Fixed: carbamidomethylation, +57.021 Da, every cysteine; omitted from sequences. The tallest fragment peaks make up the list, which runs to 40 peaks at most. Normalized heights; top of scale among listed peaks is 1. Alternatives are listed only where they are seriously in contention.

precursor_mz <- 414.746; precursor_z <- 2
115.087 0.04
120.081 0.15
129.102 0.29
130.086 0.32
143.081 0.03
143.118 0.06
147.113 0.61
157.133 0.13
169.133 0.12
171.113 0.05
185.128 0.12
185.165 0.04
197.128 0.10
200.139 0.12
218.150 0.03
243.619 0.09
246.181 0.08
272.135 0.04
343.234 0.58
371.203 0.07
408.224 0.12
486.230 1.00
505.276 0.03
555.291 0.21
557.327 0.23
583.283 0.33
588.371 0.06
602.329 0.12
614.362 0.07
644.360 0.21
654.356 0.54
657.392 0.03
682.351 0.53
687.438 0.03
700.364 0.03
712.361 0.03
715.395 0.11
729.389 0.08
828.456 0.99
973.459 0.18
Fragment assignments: 129.102 y1-H2O, 130.086 y1-NH3, 147.113 y1, 157.133 a2, 185.128 b2, 200.139 y2-H2O, 218.150 y2, 557.327 y5, 644.360 y6, 715.395 y7
ID: LASPLEAK, confident
Modifications: none
Neutral mass: 827.477 Da
Order taken from the database: P4-E6

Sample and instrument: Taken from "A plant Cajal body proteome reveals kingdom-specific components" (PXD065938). The sample is from Nicotiana benthamiana. Sample details: material: leaf nuclear fractions and isolated Cajal bodies; extract: fluorescence-activated sorted nuclei and particles, crosslink reversed; method: label-free, Orbitrap Exploris 480, top20 HCD; pooled peak list. Digested with trypsin. Peaks come from MaxQuant's processed lists, in which most multiply charged fragments are given as 1+.